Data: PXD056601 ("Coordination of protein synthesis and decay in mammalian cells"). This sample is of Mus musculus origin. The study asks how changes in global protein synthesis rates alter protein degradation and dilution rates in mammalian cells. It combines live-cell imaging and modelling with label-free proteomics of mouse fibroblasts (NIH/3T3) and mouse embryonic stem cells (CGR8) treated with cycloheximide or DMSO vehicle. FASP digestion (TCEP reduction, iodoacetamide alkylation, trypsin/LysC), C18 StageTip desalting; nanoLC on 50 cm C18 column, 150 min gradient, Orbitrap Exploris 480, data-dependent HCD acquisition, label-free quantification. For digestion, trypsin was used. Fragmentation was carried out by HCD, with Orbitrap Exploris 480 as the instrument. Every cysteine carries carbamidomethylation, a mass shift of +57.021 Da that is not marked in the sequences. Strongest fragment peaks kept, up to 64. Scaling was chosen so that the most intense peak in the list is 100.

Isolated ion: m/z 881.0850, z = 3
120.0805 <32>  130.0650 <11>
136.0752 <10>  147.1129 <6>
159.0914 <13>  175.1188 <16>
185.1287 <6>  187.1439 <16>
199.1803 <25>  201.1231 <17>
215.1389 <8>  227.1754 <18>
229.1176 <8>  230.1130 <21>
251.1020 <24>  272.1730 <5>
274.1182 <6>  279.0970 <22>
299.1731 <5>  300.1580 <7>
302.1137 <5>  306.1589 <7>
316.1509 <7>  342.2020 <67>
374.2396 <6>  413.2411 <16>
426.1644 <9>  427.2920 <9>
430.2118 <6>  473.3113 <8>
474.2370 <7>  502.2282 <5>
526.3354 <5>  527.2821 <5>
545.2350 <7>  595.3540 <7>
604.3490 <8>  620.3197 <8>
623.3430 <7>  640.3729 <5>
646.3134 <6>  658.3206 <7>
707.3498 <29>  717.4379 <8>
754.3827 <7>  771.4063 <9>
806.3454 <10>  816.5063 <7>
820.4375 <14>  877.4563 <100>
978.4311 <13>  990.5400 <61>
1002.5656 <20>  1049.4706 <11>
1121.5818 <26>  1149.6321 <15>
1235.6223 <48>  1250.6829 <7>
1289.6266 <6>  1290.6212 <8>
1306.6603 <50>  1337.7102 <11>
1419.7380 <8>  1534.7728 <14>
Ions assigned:
mz,ion
175.1188,y1
646.3134,y6
806.3454,y7
978.4311,y9
1049.4706,y10
1290.6212,y13
215.1389,b2
187.1439,a2
136.0752,imm. Y
159.0914,imm. W
ID: TIYDVAWCQLTGALATACGDDAIR [high]
Chemical formula: C113H177N31O38S2 | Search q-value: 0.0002 | Source protein: Probable cytosolic iron-sulfur protein assembly protein CIAO1 (Ciao1, Q99KN2) | Position in protein: 254-277 | Protein's organism: Mus musculus | Neutral mass: 2640.233 Da | Stretches of unproven order: T1-I2, Y3-T11, G12-L14, T16-A17, G19-I23
Probable co-eluting peptide: DYFSTFGEVLMVQVK, 2+, precursor 881.94. Ions: y1 147.1129, b2 279.0970, y3 374.2396, b3 426.1644, y4 473.3113, y5 604.3490, y7 816.5063, y9 1002.5656, y10 1149.6321, y11 1250.6829, y12 1337.7102